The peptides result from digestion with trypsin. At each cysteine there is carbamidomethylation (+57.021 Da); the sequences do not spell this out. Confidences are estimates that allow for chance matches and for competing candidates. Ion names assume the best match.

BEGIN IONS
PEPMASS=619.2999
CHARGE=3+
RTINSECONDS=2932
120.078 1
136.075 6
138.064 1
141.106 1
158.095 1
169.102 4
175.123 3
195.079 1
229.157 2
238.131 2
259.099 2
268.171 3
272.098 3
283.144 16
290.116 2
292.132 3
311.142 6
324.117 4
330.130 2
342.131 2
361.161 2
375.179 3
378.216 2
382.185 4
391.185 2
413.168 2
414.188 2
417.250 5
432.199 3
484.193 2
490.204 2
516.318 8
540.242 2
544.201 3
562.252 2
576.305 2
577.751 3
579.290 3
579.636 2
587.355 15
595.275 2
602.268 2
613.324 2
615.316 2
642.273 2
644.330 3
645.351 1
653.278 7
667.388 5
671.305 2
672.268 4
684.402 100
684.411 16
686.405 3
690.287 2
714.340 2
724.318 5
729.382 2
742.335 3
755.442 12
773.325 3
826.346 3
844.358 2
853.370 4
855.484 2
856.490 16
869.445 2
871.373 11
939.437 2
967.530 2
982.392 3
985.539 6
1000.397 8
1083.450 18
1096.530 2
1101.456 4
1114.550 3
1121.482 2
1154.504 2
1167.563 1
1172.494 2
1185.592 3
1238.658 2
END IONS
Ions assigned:
417.25: y(3)+ +LER
516.32: y(4)+ +V
587.36: y(5)+ +A
684.40: y(6)+ +P
755.44: y(7)+ +A
856.49: y(8)+ +T
985.54: y(9)+ +E
1185.59: y(11)+ +AE
311.14: b(2)+ +YF
540.24: b(5)+ +AGT
742.34: b(7)+ +MA
871.37: b(8)+ +E
1000.40: b(9)+ +E
1101.46: b(10)+ +T
1172.49: b(11)+ +A
158.10: y(1)-NH3+
667.39: y(6)-NH3+
967.53: y(9)-H2O+
653.28: b(6)-H2O+
724.32: b(7)-H2O+
853.37: b(8)-H2O+
982.39: b(9)-H2O+
1083.45: b(10)-H2O+
1154.50: b(11)-H2O+
283.14: a(2)+
290.12: int(GTM)
330.13: int(AEE)
120.08: imm(F)
136.08: imm(Y)
Call: YFAGTMAEETAPAVLER
Assignment confidence: firm, 99%
Molecular formula: C82H126N20O27S | Calculated mass: 1854.8822 Da | Intensity explained: 66% | Backbone bonds with an ion: 11 of 16 | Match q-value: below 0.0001 | Measured neutral mass: 1854.878 Da | Stretches of unproven order: Y1-F2, A3-T5, L15-R17